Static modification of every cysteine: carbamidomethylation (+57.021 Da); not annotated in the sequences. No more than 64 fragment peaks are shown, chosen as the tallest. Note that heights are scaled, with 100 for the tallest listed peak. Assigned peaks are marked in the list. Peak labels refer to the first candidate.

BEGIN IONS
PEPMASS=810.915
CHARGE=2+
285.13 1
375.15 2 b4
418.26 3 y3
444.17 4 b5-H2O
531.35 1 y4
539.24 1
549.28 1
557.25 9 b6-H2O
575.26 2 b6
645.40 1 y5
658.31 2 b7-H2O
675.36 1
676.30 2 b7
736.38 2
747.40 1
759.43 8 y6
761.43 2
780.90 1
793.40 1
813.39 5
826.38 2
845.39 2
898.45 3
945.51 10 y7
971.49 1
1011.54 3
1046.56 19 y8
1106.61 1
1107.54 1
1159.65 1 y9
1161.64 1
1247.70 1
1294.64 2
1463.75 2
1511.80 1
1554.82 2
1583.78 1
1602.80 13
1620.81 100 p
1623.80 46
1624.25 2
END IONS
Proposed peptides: {"ASDTSITWNNLK[hydroxyisobutyryl]GK": "85%", "none of these": "15%"}
PTMs: hydroxyisobutyrylation on K12
Monoisotopic mass: 1619.8155 Da
Matched intensity: 62%
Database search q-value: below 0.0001
Observed mass: 1619.815 Da
Order not shown by the fragments: A1-T4, K12-K14

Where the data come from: The origin of the sample is Mus musculus. The sample: material: kidney. Proteolysis: trypsin. Spectrometer: timsTOF Pro. Note that fragments of known charge are reported as if singly charged.